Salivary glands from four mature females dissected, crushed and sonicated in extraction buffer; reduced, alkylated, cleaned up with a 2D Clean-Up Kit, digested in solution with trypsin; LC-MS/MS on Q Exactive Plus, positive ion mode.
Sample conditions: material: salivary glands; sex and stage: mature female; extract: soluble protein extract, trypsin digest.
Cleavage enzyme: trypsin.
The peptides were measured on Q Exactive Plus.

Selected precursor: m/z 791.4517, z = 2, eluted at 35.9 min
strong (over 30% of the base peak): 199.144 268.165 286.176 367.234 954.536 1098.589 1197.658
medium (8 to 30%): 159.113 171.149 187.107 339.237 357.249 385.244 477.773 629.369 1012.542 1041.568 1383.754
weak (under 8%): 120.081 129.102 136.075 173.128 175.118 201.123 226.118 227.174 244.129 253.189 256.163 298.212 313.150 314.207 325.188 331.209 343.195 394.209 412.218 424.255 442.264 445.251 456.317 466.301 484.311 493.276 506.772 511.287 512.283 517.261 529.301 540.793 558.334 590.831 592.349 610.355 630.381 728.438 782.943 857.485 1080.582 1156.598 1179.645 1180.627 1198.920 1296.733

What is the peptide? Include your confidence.
VVSVVGSPEVALNGVR, 0.99

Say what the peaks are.
int(VS-28)	159.113
a2	171.149
y1	175.118
int(VS)	187.107
b2	199.144
int(VGS-18)	226.118
int(VGS)	244.129
int(VVG)	256.163
b3-18	268.165
b3	286.176
y3	331.209
int(SVVG)	343.195
a4	357.249
b4-18	367.234
b4	385.244
y4	445.251
a5	456.317
b5-18	466.301
y9^2+	477.773
b5	484.311
y10-18^2+	512.283
y11-18^2+	540.793
y5	558.334
b7-18	610.355
y6	629.369
y7	728.438
prec-17^2+	782.943
y8	857.485
y9	954.536
y10	1041.568
y11-18	1080.582
y11	1098.589
y12-18	1179.645
y12-17	1180.627
y12	1197.658
y13	1296.733
y14	1383.754

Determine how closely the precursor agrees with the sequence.
The calculated m/z is 791.4516, so the error is +0.2 ppm.

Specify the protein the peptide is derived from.
K Homology domain-containing protein (NEZAVI_LOCUS4599, A0A9P0EFK3), residues 155 to 170.